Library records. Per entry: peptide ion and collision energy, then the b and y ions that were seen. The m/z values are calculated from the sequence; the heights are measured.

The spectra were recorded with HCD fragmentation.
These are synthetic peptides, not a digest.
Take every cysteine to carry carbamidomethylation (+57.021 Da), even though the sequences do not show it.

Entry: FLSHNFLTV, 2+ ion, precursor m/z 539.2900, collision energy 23
ion at 118.086, 25 = y1
ion at 219.134, 100 = y2
ion at 261.160, 9 = b2
ion at 332.218, 3 = y3
ion at 373.685, 7 = b6++
ion at 430.227, 10 = b7++
ion at 480.751, 39 = b8++
ion at 485.251, 2 = b4
ion at 599.294, 9 = b5
ion at 746.362, 33 = b6
ion at 817.420, 13 = y7
ion at 859.446, 99 = b7
ion at 930.504, 2 = y8
ion at 960.494, 33 = b8

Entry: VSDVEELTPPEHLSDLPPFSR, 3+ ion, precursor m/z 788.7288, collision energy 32
ion at 175.119, 4 = y1
ion at 187.108, 11 = b2
ion at 262.151, 1 = y2
ion at 302.135, 25 = b3
ion at 401.203, 4 = b4
ion at 409.219, 1 = y3
ion at 506.272, 4 = y4
ion at 530.246, 2 = b5
ion at 584.809, 2 = y10++
ion at 603.325, 19 = y5
ion at 659.288, 2 = b6
ion at 697.857, 8 = y12++
ion at 716.409, 17 = y6
ion at 746.383, 100 = y13++
ion at 767.375, 2 = b14++
ion at 796.907, 13 = y14++
ion at 831.436, 2 = y7
ion at 853.449, 2 = y15++
ion at 917.970, 4 = y16++
ion at 918.468, 16 = y8
ion at 970.473, 1 = b9
ion at 982.492, 4 = y17++
ion at 1031.552, 7 = y9
ion at 1089.539, 1 = y19++
ion at 1168.611, 4 = y10
ion at 1297.654, 2 = y11
ion at 1394.706, 7 = y12
ion at 1491.759, 9 = y13

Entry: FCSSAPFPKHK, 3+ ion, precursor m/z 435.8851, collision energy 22
ion at 147.113, 5 = y1
ion at 255.163, 5 = y4++
ion at 284.172, 6 = y2
ion at 308.106, 29 = b2
ion at 377.224, 16 = y6++
ion at 412.742, 7 = y7++
ion at 456.259, 8 = y8++
ion at 499.775, 100 = y9++
ion at 509.319, 24 = y4
ion at 553.208, 13 = b5
ion at 579.790, 52 = y10++
ion at 650.260, 4 = b6
ion at 656.388, 3 = y5
ion at 753.441, 13 = y6
ion at 824.478, 2 = y7